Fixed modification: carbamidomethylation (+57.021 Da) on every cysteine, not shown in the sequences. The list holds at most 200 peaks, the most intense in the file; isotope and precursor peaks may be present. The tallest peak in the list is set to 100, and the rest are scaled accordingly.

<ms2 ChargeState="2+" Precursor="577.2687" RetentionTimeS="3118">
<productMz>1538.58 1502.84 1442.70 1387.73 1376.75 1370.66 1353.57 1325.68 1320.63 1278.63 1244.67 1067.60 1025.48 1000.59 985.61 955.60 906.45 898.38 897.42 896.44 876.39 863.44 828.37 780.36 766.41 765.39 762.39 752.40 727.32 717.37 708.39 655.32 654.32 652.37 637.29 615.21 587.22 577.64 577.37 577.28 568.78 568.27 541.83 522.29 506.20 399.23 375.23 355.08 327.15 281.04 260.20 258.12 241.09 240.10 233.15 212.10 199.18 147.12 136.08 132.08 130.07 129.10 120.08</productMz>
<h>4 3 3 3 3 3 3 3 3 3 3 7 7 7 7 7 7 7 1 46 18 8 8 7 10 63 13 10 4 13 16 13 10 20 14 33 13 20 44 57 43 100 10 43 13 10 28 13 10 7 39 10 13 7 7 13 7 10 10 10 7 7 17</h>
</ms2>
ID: QEMGWFDIK, 0.99
Calculated mass: 1152.5274 Da | Precursor mass error: -3.9 ppm | Bond coverage: 8 of 8 | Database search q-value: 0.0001 | Measured neutral mass: 1152.523 Da
Peak assignments: prec-H2O 2+ at 568.27, y6 at 765.39, prec 2+ at 577.28, y7 at 896.44, prec-NH3 2+ at 568.78, y4 at 522.29, y2 at 260.20, b5-NH3 at 615.21, y3 at 375.23, immonium F at 120.08, y5 at 708.39, b2-NH3 at 241.09, b2 at 258.12, y1 at 147.12, y1-H2O at 129.10, b2-H2O at 240.10, y8 at 1025.48

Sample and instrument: Digestion: trypsin.